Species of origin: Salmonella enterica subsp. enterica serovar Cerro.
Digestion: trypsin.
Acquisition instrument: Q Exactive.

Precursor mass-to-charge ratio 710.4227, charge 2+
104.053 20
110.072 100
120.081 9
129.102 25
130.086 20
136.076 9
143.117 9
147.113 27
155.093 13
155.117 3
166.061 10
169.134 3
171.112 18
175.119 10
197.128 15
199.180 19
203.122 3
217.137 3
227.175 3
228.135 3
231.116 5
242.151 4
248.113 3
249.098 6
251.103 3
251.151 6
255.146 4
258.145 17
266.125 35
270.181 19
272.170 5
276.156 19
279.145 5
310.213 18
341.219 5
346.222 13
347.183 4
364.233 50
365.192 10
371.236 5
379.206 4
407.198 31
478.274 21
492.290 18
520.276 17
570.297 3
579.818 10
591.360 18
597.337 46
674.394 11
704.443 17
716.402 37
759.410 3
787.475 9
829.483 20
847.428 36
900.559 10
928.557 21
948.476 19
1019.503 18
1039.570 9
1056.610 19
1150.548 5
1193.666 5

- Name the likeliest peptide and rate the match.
  IIHQVLPVIMEK (0.99)

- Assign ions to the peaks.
  104.05 immonium M, 110.07 immonium H, 129.10 y1-18, 130.09 y1-17, 147.11 y1, 169.13 internal PV-28, 197.13 internal PV, 199.18 a2, 227.18 b2, 228.14 internal QV, 251.15 internal IH, 258.15 y2-18, 266.13 internal HQ, 276.16 y2, 310.21 internal VLP, 341.22 internal QVL, 346.22 b3-18, 364.23 b3, 365.19 internal HQV, 379.21 internal IHQ, 407.20 y3, 478.27 internal IHQV, 492.29 b4, 520.28 y4, 570.30 internal PVIME, 591.36 b5, 597.34 y10^2, 704.44 b6, 716.40 y6, 829.48 y7, 900.56 b8, 928.56 y8, 1039.57 y9-17, 1056.61 y9, 1193.67 y10

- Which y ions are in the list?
  y1, y2, y3, y4, y6, y7, y8, y9 and y10.